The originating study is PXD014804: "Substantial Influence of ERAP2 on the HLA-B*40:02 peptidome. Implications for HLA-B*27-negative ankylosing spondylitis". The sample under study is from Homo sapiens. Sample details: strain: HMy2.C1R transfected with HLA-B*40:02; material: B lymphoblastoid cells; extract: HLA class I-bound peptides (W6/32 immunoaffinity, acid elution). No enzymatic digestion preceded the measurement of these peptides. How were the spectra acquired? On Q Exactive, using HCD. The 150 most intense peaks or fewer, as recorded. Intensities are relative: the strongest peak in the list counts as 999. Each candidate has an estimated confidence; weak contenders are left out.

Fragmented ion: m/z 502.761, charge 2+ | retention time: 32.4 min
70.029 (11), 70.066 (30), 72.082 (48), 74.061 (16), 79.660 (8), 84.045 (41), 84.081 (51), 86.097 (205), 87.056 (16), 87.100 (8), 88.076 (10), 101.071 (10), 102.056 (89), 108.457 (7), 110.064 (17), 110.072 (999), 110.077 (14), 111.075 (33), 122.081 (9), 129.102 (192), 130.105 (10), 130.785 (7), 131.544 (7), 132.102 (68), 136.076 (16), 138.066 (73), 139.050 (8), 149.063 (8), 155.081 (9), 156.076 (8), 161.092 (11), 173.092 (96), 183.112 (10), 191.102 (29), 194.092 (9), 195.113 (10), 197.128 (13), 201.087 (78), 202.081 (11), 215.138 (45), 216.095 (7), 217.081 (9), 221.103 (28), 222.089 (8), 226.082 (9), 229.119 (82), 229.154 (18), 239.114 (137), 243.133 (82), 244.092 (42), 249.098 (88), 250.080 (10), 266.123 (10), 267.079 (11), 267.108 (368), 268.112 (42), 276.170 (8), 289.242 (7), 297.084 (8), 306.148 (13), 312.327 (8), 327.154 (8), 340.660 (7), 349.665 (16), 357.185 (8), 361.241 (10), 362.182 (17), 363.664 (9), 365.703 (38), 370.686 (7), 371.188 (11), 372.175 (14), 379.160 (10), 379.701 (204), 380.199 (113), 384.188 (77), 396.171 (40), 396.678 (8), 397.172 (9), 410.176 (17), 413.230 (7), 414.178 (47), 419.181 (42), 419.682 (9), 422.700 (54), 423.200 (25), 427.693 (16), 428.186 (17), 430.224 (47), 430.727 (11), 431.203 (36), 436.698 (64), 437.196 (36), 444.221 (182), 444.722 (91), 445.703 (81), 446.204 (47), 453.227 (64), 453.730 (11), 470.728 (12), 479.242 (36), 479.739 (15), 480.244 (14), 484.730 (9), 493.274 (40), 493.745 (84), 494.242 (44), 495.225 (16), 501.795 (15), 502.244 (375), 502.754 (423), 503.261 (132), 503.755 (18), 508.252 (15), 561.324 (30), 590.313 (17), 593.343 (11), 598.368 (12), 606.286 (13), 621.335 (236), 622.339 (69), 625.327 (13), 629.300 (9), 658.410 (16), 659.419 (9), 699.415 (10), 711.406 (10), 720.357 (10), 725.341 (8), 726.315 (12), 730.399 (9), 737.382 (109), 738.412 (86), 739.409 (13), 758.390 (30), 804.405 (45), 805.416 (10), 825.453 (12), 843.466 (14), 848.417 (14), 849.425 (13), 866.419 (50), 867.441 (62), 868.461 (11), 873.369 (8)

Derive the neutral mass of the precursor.
1003.507 Da [(m/z − 1.00728) × 2].

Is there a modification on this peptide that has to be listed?
Negative.

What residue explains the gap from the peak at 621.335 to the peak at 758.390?
The gap amounts to 137.055; the matching residue is histidine (H) at residue mass 137.059.

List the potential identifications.
HEIIQHEV [secure, 99%]

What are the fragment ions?
imm(V) at 72.082, imm(E-H2O) at 84.045, imm(L/I) at 86.097, imm(L/I) isotope at 87.100, imm(Q) at 101.071, imm(E) at 102.056, imm(H) at 110.072, imm(H) isotope at 111.075, internal-EI-CO at 215.138, y2-H2O at 229.119, a2 at 239.114, internal-EI at 243.133, b2-H2O at 249.098, internal-QH at 266.123, b2 at 267.108, b2 isotope at 268.112, b3-H2O at 362.182, b6-NH3 2+ at 371.188, b6 2+ at 379.701, b6 2+ isotope at 380.199, y3 at 384.188, b7 2+ at 444.221, b7 2+ isotope at 444.722, b4 at 493.274, y4-NH3 at 495.225, internal-IQHE at 508.252, a5 at 593.343, b5 at 621.335, b5 isotope at 622.339, y5 at 625.327, a6 at 730.399, y6 at 738.412, b6 at 758.390, y7 at 867.441